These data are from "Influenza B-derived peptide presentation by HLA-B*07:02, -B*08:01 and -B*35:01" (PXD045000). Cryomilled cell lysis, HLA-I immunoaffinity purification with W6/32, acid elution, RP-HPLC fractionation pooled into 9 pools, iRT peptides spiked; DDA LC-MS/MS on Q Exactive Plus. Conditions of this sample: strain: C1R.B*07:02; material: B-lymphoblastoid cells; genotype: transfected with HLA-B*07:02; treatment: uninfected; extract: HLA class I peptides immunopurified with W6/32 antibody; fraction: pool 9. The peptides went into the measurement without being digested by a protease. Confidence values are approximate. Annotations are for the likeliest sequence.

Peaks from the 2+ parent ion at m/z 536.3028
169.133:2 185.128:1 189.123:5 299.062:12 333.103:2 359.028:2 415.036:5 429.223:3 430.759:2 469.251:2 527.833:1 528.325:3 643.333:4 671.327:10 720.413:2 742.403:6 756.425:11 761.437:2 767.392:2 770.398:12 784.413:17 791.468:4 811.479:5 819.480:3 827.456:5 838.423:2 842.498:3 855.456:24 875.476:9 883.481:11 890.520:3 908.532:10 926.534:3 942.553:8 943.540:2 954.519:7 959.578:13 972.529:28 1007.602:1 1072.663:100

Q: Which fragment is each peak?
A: 169.133 [a2]; 189.123 [y2]; 469.251 [b9-NH3++]; 643.333 [a6]; 671.327 [b6]; 742.403 [a7]; 761.437 [y7]; 770.398 [b7]; 811.479 [y8-CH4SO]; 819.480 [b8-CH4SO]; 875.476 [y8]; 883.481 [b8]; 890.520 [b9-CH4SO]; 908.532 [y9-CH4SO]; 954.519 [b9]; 972.529 [y9]

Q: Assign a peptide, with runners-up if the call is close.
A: VPNGRM(ox)VLAV - 0.99

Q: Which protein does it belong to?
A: Regulator of G-protein signaling 14 (RGS14, O43566), residues 10 to 19.

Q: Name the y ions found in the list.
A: y2, y7, y8 and y9.

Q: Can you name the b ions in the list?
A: b6, b7, b8 and b9.